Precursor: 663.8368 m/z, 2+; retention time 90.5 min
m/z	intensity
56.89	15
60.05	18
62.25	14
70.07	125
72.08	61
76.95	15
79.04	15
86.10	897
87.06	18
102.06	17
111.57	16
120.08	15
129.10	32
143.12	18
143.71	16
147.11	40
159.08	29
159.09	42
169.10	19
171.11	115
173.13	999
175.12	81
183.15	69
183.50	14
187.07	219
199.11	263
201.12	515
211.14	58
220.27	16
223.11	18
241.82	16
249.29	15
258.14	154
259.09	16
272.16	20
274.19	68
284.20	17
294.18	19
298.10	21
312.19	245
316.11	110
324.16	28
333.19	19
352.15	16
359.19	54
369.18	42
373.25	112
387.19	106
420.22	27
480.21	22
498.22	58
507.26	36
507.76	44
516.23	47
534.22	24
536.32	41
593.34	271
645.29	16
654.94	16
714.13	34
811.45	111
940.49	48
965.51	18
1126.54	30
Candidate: SLGEEFAGYVVR - confident, 99%
Mods: none
Chemical formula: C60H91N15O19
Error: -1.9 ppm
Explained intensity: 75%
Bond coverage: 9 of 11
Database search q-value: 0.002
Source protein: 40S ribosomal protein S6 (CNAG_01152, J9VL75)
Location: 40-51
Protein's organism: Cryptococcus neoformans
Termini: one end was not made by the enzyme
Peak labels: [(60.05, "a1"), (72.08, "V immonium"), (86.10, "L/I immonium"), (102.06, "E immonium"), (120.08, "F immonium"), (143.12, "int. LG-28"), (159.08, "int. GE-28"), (171.11, "int. LG"), (173.13, "a2"), (175.12, "y1"), (187.07, "int. GE"), (201.12, "b2"), (258.14, "b3"), (259.09, "int. EE"), (274.19, "y2"), (298.10, "int. GEE-18"), (316.11, "int. GEE"), (359.19, "a4"), (369.18, "b4-18"), (373.25, "y3"), (387.19, "b4"), (498.22, "b5-18"), (516.23, "b5"), (536.32, "y4"), (593.34, "y5"), (645.29, "b6-18"), (811.45, "y7"), (940.49, "y8")]

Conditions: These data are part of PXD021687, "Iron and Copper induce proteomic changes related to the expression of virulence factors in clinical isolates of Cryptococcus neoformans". The sample was taken from Cryptococcus neoformans VNI. Experimental condition: strain: clinical isolate 2807 (VNI); material: cytoplasmic protein extract of yeast cells; medium: minimal medium. Cleaved with trypsin. The mass spectrometer used for acquisition was Q Exactive HF.